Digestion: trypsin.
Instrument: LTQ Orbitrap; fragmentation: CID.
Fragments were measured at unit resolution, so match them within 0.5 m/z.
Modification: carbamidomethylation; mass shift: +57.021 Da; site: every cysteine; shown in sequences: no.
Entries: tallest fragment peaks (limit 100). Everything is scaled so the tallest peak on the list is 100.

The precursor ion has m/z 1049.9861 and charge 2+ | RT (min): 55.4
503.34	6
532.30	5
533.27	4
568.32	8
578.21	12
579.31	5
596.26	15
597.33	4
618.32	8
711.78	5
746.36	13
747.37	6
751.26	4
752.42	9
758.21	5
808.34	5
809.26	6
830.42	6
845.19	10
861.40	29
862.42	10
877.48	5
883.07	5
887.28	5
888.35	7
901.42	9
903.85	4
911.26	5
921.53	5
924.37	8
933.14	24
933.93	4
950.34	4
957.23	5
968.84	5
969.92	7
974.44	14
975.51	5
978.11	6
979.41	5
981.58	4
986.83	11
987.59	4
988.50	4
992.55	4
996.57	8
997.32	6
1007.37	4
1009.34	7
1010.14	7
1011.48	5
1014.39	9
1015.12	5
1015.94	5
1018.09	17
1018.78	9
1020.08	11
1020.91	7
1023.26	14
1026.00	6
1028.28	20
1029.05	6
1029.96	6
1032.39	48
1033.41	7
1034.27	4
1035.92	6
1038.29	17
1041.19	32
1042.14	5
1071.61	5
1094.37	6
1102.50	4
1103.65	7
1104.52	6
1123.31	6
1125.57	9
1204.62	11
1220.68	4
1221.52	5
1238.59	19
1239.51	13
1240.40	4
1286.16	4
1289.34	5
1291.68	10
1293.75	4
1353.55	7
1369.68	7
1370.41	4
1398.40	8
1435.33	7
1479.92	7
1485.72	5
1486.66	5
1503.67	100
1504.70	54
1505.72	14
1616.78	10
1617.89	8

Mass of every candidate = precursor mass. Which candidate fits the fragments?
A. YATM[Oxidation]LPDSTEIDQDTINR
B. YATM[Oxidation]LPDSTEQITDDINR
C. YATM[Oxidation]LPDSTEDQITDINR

Choose A, YATM[Oxidation]LPDSTEIDQDTINR. b and y ions matched in the spectrum: 20 for A, 14 for B and 16 for C.

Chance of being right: 99%
Fragment matches: 503.34 -> y4; 568.32 -> a5; 578.21 -> b5-H2O; 579.31 -> b5-H2O 13C; 596.26 -> b5; 597.33 -> b5 13C; 618.32 -> y5; 746.36 -> y6; 747.37 -> y6 13C; 752.42 -> y13++; 808.34 -> b7; 861.40 -> y7; 862.42 -> y7 13C; 933.14 -> y16++; 974.44 -> y8; 975.51 -> y8 13C; 996.57 -> b9; 1041.19 -> prec-H2O++; 1125.57 -> b10; 1204.62 -> y10; 1238.59 -> b11; 1239.51 -> b11 13C; 1291.68 -> y11; 1353.55 -> b12; 1485.72 -> y13-H2O; 1486.66 -> y13-NH3; 1503.67 -> y13; 1504.70 -> y13 13C; 1616.78 -> y14; 1617.89 -> y14 13C